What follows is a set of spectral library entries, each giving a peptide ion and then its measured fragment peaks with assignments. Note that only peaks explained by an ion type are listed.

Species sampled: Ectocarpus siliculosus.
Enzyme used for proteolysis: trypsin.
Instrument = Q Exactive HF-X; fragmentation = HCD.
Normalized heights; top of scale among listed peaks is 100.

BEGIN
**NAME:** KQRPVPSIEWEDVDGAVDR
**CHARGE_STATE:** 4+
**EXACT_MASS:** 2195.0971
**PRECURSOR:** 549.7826
Peak m/z;relative abundance;assignment
159.092;42.2;imm(W)
173.056;9.4;internal DG
173.129;38.3;internal SI-CO
175.119;45.1;y1
187.108;19.8;internal DV-CO
201.123;28.7;internal SI
215.102;9.7;internal DV
273.119;8.8;y2-NH3
290.146;18.4;y2
389.214;35.5;y3
431.154;11.6;internal WED
453.781;12.9;b8 2+
460.250;12.7;y4
517.273;89.0;y5
518.297;54.6;b9 2+
609.385;16.2;b5
611.338;28.7;b10 2+
632.299;100.0;y6
675.862;17.3;b11 2+
724.369;9.2;b12-H2O 2+
731.364;13.7;y7
733.375;76.6;b12 2+
828.374;8.3;y8-H2O
846.394;15.1;y8
906.552;10.8;b8
1035.597;30.6;b9
END
Probability: 99%

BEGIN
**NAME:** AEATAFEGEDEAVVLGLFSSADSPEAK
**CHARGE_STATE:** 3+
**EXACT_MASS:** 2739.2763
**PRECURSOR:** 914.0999
Peak m/z;relative abundance;assignment
201.087;21.9;b2
218.151;18.6;y2
304.129;48.7;internal FSS-H2O
322.138;29.8;internal FSS
444.248;61.1;y4
531.278;47.9;y5
646.299;27.4;y6
702.350;40.6;y14-NH3 2+
717.344;34.8;y7
720.318;17.2;b7
804.373;59.3;y8
891.404;100.0;y9
1038.472;90.4;y10
1151.562;26.8;y11
1208.577;90.0;y12
1221.480;51.9;b12
1320.556;42.7;b13
1419.639;17.8;b14
END
Probability: 99%